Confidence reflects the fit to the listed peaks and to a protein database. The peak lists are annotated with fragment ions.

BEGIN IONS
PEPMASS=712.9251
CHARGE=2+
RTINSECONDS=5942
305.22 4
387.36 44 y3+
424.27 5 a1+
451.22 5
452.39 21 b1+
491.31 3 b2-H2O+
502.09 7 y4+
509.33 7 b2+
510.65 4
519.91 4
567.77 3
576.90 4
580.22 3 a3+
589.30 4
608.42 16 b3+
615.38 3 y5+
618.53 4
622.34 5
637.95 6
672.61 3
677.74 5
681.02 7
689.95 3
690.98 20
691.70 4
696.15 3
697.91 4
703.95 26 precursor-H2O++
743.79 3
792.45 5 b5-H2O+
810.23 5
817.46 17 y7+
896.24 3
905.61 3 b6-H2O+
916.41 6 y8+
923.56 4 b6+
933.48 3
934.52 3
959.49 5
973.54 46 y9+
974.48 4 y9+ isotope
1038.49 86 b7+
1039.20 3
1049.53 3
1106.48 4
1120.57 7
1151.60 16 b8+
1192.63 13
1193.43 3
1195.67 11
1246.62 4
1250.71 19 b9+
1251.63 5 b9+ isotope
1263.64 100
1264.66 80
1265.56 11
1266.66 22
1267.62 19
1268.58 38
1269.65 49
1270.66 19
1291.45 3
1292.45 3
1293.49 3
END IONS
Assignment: (tmtpro)-FGVTTLDIVR
Match confidence: 99%
Also possible: none
Modifications: a TMTpro tag on the N-terminus
Calculated mass: 1423.8360 Da
Mass error: -0.2 ppm
Cleavages seen: 8 of 9
Organism: Mus musculus
Observed mass: 1423.836 Da
Order not fixed by the main ion series: none

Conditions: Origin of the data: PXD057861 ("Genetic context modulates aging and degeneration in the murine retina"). Source organism: Mus musculus. Experimental condition: material: retina; mixed conditions: nine mouse strains at 4, 12 and 18 months, both sexes, plus pooled carrier channel. Digestion protease: trypsin. MS/MS on Orbitrap Eclipse, fragmentation by CID. The fragment scans are low resolution (about ±0.5 m/z).